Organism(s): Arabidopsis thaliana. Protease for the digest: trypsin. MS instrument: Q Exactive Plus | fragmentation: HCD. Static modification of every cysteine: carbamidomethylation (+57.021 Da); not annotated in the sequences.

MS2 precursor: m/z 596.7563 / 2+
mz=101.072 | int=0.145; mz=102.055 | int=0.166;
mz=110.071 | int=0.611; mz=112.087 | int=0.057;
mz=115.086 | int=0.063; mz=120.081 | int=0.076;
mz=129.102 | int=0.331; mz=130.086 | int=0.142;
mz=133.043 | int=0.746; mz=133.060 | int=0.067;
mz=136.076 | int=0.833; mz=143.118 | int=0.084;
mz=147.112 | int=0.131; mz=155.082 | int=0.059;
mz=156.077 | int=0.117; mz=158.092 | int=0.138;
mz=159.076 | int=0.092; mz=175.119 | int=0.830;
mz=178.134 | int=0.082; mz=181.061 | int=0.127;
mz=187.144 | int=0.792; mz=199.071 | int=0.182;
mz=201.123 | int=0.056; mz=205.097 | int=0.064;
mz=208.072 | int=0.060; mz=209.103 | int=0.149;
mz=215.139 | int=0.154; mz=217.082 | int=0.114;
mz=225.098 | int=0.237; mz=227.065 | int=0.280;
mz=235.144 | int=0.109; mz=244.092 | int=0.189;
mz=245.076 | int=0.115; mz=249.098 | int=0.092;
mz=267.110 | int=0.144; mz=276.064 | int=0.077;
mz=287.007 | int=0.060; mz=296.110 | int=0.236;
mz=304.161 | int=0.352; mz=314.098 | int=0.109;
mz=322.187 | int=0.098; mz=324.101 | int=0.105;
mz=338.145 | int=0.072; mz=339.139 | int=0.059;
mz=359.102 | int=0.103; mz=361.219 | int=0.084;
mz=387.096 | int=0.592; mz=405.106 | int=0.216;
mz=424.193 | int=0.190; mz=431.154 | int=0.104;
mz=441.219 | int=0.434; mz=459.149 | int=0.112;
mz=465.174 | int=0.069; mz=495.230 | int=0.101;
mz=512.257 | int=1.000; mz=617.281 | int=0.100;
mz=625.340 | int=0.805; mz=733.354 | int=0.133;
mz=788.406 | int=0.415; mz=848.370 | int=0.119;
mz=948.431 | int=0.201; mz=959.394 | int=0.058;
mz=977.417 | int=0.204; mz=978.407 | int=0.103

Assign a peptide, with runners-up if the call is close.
{"EDCYLAHER": 0.99}

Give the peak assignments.
102.06 a1
110.07 imm H
112.09 imm R-NH3
133.04 imm C(cam)
136.08 imm Y
158.09 y1-NH3
175.12 y1
209.10 int. AH
217.08 a2
227.07 b2-H2O
245.08 b2
249.10 int. HE-H2O
267.11 int. HE
276.06 int. DC
304.16 y2
322.19 int. LAH
324.10 int. CY
338.15 int. AHE
387.10 b3-H2O
405.11 b3
424.19 y3-NH3
441.22 y3
495.23 y4-NH3
512.26 y4
625.34 y5
788.41 y6
948.43 y7

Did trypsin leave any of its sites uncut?
No missed sites.

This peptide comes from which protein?
Asparagine synthetase [glutamine-hydrolyzing] 2 (ASN2, Q9LV77), residues 42 to 50; the same sequence is also encoded elsewhere (other genes: 4).

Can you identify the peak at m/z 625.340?
The signal at m/z 625.340 is annotated y5: the last 5 residues (LAHER), charge 1+.